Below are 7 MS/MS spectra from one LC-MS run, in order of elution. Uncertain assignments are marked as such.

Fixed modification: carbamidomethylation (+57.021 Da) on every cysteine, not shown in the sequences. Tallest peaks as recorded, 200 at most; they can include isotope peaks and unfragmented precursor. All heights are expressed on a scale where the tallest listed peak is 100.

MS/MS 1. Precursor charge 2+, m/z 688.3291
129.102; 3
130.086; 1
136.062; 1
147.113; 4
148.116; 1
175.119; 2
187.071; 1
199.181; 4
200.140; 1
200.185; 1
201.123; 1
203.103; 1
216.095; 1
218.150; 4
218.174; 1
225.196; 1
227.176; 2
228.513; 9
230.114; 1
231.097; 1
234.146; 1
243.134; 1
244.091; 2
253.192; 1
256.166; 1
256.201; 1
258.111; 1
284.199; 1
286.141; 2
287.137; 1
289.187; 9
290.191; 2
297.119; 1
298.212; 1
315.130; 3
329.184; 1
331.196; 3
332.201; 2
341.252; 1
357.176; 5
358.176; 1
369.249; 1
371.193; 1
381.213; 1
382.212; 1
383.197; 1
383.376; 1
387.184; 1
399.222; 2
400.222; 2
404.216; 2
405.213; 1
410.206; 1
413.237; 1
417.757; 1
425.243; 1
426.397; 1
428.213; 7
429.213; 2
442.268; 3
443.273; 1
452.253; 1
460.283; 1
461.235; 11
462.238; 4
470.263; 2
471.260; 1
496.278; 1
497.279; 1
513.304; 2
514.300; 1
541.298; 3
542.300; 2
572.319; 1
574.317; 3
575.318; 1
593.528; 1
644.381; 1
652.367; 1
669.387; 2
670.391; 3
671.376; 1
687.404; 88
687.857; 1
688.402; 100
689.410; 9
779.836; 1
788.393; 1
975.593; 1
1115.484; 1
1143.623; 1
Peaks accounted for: none
First choice: unknown

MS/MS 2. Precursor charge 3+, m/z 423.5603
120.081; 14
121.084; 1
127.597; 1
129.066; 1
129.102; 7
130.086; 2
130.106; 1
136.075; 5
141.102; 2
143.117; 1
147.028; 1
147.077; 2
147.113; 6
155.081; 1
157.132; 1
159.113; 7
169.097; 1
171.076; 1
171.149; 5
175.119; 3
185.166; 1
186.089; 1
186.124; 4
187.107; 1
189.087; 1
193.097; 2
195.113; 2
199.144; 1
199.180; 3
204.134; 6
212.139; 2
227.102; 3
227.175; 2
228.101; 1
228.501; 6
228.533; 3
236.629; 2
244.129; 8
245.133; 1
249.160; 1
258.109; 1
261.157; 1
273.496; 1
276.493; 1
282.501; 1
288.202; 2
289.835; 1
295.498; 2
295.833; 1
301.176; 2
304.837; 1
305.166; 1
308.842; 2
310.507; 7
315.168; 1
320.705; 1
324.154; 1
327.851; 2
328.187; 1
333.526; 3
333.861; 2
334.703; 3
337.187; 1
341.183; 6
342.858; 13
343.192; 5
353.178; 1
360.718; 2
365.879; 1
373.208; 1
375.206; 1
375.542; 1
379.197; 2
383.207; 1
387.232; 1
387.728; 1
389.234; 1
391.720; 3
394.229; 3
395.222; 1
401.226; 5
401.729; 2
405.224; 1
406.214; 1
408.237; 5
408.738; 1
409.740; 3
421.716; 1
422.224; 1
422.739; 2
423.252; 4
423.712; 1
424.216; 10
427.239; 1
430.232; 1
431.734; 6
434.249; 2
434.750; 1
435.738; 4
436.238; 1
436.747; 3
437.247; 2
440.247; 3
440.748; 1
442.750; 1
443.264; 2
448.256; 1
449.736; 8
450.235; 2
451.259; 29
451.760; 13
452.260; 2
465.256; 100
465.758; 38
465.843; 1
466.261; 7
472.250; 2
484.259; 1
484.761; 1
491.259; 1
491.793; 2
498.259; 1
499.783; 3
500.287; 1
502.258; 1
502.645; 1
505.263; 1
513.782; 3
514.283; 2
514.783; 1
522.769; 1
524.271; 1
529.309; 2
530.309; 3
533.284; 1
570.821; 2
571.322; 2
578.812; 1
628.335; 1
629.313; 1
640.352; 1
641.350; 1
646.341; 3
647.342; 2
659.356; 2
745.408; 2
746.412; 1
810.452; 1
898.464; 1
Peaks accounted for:
| m/z | ion |
|---|---|
| 244.129 | y4(2+) |
| 129.102 | y1-H2O |
| 147.113 | y1 |
| 391.720 | b6(2+) |
| 571.322 | y9(2+) iso1 |
| 130.086 | y1-NH3 |
| 570.821 | y9(2+) |
| 383.207 | b6-NH3(2+) |
| 442.750 | y7(2+) |
| 498.259 | b4 |
| 130.106 | y1-H2O iso1 |
First choice: QQQLQRDPQK 50%; something unlisted 50%

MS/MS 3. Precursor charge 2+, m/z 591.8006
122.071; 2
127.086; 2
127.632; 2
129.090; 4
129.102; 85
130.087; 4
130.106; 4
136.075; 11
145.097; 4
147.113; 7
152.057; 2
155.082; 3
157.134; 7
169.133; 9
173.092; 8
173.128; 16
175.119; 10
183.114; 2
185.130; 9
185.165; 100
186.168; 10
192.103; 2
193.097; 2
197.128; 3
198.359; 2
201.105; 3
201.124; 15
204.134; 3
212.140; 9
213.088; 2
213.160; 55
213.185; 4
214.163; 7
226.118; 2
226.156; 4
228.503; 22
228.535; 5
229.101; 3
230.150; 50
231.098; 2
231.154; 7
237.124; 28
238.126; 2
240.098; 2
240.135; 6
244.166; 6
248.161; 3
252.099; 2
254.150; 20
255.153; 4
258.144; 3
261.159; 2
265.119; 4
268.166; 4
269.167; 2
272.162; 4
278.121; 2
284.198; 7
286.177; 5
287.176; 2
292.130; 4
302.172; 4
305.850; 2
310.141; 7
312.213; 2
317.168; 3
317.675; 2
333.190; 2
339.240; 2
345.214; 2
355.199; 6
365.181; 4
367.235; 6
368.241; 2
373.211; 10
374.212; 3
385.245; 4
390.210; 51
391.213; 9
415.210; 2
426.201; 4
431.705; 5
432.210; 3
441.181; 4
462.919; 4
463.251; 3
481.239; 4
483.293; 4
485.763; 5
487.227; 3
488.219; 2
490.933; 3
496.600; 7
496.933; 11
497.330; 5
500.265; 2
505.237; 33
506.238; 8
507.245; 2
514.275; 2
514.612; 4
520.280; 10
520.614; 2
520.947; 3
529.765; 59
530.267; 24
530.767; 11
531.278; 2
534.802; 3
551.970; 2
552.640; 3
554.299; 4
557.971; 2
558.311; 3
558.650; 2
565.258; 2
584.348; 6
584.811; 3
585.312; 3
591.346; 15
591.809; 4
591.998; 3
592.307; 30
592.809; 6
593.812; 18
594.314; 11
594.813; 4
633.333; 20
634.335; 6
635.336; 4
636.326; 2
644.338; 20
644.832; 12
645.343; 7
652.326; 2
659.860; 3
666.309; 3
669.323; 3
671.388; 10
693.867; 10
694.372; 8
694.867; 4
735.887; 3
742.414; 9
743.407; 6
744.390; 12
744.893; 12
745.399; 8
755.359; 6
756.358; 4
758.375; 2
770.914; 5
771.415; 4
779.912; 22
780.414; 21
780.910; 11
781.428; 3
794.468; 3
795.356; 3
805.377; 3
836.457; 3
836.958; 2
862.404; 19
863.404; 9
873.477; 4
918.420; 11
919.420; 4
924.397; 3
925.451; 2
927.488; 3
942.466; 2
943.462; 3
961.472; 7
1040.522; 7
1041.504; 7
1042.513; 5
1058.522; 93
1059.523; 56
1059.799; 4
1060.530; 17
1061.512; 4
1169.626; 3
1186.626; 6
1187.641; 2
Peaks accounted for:
| m/z | ion |
|---|---|
| 129.102 | y1-H2O |
| 671.388 | y6 |
| 742.414 | y7 |
| 147.113 | y1 |
| 310.141 | b3 |
| 584.348 | y5 |
| 244.166 | y2 |
| 485.763 | y9(2+) |
| 873.477 | y8 |
| 292.130 | b3-H2O |
| 130.106 | y1-H2O iso1 |
| 226.156 | y2-H2O |
| 130.087 | y1-NH3 |
| 441.181 | b4 |
| 213.088 | b2 |
First choice: (pyro)-QTPMASSPRPK 90%
Molecular formula: C50H83N15O16S
Monoisotopic mass: 1181.5863 Da

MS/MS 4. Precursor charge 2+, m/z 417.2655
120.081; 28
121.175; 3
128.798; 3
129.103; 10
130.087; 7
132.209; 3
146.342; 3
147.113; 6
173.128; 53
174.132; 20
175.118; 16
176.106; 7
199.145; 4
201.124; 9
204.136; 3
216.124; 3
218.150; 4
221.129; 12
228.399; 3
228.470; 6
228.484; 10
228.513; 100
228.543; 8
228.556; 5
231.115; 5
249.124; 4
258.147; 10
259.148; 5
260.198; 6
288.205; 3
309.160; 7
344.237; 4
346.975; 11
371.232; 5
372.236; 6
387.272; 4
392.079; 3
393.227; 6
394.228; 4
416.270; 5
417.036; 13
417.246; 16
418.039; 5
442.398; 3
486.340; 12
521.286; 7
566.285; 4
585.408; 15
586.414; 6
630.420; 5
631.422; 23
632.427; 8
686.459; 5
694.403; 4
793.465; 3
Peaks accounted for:
| m/z | ion |
|---|---|
| 120.081 | imm(F) |
| 175.118 | y1 |
| 585.408 | y5 |
| 221.129 | a2 |
| 486.340 | y4 |
| 586.414 | y5 iso1 |
| 231.115 | b2-H2O |
| 686.459 | y6 |
| 249.124 | b2 |
| 387.272 | y3 |
| 288.205 | y2 |
First choice: FTVVVLR 99%
Molecular formula: C40H68N10O9
Monoisotopic mass: 832.5171 Da

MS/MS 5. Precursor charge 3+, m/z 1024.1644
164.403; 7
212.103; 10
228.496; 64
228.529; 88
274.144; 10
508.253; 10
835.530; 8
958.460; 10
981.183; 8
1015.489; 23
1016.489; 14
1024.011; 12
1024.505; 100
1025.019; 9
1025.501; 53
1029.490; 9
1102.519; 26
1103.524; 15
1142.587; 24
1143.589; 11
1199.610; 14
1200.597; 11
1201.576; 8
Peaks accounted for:
| m/z | ion |
|---|---|
| 1102.519 | y10 |
| 1142.587 | b11 |
| 1015.489 | y9 |
| 1103.524 | y10 iso1 |
| 1199.610 | b12 |
| 1016.489 | y9 iso1 |
| 1143.589 | b11 iso1 |
| 958.460 | b9 |
| 508.253 | y9(2+) |
| 1029.490 | b10 |
| 1201.576 | y11 |
First choice: RTLNAEGTDALGPNVDGTSVSPGDTEPMIR 60%; something unlisted 40%

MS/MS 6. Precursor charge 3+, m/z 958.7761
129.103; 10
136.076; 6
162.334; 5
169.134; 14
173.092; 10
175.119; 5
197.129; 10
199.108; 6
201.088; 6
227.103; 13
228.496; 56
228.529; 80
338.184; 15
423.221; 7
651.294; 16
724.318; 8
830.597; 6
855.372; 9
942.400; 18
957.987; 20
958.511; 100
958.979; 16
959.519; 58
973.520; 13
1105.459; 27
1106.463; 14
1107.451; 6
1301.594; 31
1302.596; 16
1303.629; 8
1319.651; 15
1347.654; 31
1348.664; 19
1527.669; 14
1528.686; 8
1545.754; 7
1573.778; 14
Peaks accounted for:
| m/z | ion |
|---|---|
| 1301.594 | y11 |
| 1347.654 | b13 |
| 1105.459 | y9 |
| 1348.664 | b13 iso1 |
| 942.400 | y8 |
| 651.294 | y11(2+) |
| 1302.596 | y11 iso1 |
| 338.184 | y2 |
| 1527.669 | y13 |
| 1573.778 | b15 |
| 169.134 | internal PV-CO |
| 1106.463 | y9 iso1 |
| 973.520 | b9 |
| 227.103 | internal EP |
| 173.092 | a2 |
| 197.129 | internal PV |
| 855.372 | y7 |
| 724.318 | y6 |
| 1545.754 | a15 |
| 423.221 | internal PEPV |
| 201.088 | b2 |
| 136.076 | imm(Y) |
| 199.108 | internal EP-CO |
| 175.119 | y1 |
First choice: AELSYRGPVSGTEPEPVYSMEAADYR 90%
Molecular formula: C125H188N32O44S
Monoisotopic mass: 2873.3178 Da

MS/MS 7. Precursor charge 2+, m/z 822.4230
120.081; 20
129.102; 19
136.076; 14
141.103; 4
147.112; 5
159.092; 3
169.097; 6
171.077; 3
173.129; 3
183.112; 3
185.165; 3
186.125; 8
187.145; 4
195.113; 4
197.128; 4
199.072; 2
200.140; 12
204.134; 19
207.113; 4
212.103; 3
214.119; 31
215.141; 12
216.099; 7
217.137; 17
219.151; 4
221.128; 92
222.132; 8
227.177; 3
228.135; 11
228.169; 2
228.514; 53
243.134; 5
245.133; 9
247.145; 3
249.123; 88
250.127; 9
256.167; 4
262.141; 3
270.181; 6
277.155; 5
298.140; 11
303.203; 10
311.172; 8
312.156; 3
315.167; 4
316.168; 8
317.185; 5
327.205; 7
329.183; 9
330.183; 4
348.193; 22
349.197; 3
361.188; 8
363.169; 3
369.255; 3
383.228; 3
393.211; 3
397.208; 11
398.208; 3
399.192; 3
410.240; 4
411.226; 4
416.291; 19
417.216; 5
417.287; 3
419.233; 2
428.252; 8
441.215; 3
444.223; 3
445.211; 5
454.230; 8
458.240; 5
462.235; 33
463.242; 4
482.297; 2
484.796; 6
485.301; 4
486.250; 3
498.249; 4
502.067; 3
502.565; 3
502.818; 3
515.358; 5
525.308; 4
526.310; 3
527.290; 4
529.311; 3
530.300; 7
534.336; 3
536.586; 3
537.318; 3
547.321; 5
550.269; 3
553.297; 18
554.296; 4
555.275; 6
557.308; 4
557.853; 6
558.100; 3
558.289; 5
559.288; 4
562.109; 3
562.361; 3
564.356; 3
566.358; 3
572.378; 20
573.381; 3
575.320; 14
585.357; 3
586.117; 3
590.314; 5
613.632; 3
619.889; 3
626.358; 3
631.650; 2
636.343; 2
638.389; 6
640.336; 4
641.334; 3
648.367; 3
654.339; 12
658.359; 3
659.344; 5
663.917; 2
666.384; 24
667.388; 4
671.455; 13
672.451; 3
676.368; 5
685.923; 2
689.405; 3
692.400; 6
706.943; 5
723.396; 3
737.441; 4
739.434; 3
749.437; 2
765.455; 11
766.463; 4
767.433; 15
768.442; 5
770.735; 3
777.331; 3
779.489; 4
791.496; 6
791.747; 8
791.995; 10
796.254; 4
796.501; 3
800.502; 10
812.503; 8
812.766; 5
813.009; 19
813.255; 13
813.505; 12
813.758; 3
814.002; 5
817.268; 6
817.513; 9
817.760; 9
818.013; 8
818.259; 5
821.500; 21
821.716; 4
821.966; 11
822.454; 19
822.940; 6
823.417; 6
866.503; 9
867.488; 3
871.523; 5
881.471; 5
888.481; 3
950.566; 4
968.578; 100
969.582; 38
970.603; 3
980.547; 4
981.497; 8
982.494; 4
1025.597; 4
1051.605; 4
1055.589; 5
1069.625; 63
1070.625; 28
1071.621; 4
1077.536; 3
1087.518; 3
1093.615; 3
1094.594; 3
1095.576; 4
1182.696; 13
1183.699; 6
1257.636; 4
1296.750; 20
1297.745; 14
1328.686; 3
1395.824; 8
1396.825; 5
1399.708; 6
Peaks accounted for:
| m/z | ion |
|---|---|
| 217.137 | a2 |
| 136.076 | imm(Y) |
| 245.133 | b2 |
| 981.497 | y8 |
| 316.168 | b3 |
| 1399.708 | y12 |
| 590.314 | y5 |
| 982.494 | y8 iso1 |
| 1257.636 | y10 |
| 1328.686 | y11 |
| 262.141 | y2 |
| 550.269 | b5 |
| 486.250 | y4-NH3 |
| 1077.536 | y9-NH3 |
First choice: MLAAYLYEVSQLKD 50%; KEVAFFNNFLTDAK 10%; something unlisted 40%
Another sequence also explains some of the peaks.

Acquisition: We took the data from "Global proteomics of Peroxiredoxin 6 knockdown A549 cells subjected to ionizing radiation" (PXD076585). Material from Homo sapiens was analysed. The study asks which proteome changes make Peroxiredoxin 6 (PRDX6) knockdown A549 lung cancer cells more sensitive to ionizing-radiation-induced cell death. Cells were given PRDX6 knockdown, 4 Gy ionizing radiation, or both, and profiled by global proteomics. Cleaved with trypsin. MS instrument: Orbitrap Exploris 480 | fragmentation: HCD.